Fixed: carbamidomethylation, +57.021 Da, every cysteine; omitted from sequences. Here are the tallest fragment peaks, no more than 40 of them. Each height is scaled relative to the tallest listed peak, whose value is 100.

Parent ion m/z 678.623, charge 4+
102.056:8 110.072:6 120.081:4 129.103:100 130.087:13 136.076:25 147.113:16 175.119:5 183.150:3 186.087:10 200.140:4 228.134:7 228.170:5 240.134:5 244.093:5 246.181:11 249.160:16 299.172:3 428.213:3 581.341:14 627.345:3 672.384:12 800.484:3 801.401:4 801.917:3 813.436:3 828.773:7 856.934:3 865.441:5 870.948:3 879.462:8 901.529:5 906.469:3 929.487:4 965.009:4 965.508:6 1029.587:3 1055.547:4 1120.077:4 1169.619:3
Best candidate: VKANLEKAKQTLENERGELANEVK (0.90)
Theoretical neutral mass: 2710.4614 Da
Explained intensity: 54%
Species: Homo sapiens
Neutral mass: 2710.463 Da
Residues whose order the peaks leave open: V1-K2, A3-K7, Q10-E22
What each peak is:
* 102.056 = Imm-E
* 129.103 = y1-H2O
* 130.087 = y1-NH3
* 147.113 = y1
* 228.170 = b2
* 246.181 = y2
* 299.172 = internal ANL
* 428.213 = internal ANLE
* 828.773 = y22^3
* 856.934 = y15-NH3^2
* 865.441 = y15^2
* 929.487 = y16^2
* 965.009 = y17^2
* 965.508 = y17^2 M+1

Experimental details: Taxonomy: Homo sapiens. Sample details: material: peripheral blood mononuclear cells; treatment: inflammatory stimulation; extract: cytoplasmic protein fraction; method: Q Exactive, shotgun LC-MS/MS. The sample was digested using trypsin. Fragment ions were generated by HCD.